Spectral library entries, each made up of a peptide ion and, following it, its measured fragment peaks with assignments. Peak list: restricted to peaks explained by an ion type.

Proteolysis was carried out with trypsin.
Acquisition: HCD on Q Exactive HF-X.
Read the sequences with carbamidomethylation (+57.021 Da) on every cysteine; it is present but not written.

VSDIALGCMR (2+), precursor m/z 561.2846
143.12	188	int(LG-CO)
157.14	31	int(IA-CO)
159.12	413	a2
169.10	65	b2-H2O
171.12	97	int(LG)
175.12	134	y1
185.13	67	int(IA)
187.11	244	b2
201.13	539	int(DI-CO)
203.07	33	int(SD)
229.12	216	int(DI)
242.15	32	int(ALG)
284.13	287	b3-H2O
289.14	32	y2-NH3
300.16	88	int(DIA)
302.14	529	b3
306.16	32	y2
316.15	147	int(SDI)
387.19	148	int(SDIA)
415.23	49	b4
466.19	56	y3
486.26	72	b5
506.19	43	y4-NH3
523.22	650	y4
636.30	587	y5
707.34	999	y6
820.43	210	y7
935.46	298	y8
1022.49	227	y9
Assignment confidence: very strong, 99%